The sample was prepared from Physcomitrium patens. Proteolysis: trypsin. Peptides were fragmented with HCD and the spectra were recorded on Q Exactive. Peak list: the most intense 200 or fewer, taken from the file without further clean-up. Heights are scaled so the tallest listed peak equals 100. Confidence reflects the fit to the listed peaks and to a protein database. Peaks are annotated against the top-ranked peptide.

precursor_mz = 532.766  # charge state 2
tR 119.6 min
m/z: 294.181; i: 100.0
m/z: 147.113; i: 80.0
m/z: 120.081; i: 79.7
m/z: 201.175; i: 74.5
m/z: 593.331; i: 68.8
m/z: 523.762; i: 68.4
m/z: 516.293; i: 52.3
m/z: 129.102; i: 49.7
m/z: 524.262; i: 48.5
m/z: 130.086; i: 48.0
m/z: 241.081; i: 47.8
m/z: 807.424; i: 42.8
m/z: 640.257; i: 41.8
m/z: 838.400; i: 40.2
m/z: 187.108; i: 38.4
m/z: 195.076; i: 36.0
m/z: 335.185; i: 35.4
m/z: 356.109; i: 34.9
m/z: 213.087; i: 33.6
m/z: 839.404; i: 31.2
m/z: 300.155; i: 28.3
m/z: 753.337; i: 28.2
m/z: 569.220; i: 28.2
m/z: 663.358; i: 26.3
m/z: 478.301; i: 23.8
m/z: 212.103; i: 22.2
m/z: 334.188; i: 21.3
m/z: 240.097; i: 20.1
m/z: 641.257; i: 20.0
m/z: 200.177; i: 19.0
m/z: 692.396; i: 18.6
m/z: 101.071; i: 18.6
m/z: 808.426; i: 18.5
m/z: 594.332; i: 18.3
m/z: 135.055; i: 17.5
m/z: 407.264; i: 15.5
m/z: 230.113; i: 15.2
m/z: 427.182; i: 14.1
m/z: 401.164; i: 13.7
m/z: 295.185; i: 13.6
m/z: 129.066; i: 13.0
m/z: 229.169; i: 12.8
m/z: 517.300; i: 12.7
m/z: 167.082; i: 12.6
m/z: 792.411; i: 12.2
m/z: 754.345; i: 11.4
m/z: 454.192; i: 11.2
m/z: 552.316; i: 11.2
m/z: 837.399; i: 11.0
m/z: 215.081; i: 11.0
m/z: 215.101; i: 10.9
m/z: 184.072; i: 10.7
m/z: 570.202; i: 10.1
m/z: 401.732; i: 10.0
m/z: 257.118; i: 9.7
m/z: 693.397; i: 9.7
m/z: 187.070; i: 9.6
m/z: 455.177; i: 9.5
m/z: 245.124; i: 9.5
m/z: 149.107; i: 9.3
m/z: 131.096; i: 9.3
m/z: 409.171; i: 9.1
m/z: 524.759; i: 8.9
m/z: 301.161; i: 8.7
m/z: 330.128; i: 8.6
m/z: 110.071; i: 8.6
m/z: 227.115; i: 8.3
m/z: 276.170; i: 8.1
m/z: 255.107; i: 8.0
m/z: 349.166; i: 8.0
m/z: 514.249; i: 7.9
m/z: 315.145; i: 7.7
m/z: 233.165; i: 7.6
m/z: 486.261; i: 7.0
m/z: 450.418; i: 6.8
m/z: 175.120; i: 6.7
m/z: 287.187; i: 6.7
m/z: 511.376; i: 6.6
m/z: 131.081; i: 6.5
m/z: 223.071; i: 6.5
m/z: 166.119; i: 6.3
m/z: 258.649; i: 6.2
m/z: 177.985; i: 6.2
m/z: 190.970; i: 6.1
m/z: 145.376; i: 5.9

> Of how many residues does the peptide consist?
Residues: 9.

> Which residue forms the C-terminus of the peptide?
Lysine [K].

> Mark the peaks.
147.11,y1 +K
294.18,y2 +F
407.26,y3 +L
478.30,y4 +A
593.33,y5 +D
692.40,y6 +V
807.42,y7 +D
129.10,y1-18
130.09,y1-17
276.17,y2-18
240.10,b2-18
241.08,b2-17
356.11,b3-17
454.19,b4-18
455.18,b4-17
569.22,b5-18
570.20,b5-17
640.26,b6-18
753.34,b7-18
101.07,a1
230.11,a2
523.76,precursor-18(2+)
187.07,int. DA
187.11,int. DV-28
215.10,int. DV
300.16,int. DAL
330.13,int. DVD
401.16,int. DVDA
120.08,imm(F)
295.19,y2 isotope
301.16,int. DAL isotope
524.26,precursor-18(2+) isotope
524.76,precursor-18(2+) 2nd isotope
594.33,y5 isotope
641.26,b6-18 isotope
693.40,y6 isotope
754.35,b7-18 isotope
808.43,y7 isotope

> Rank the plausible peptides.
QEDVDALFK
ID confidence: near certain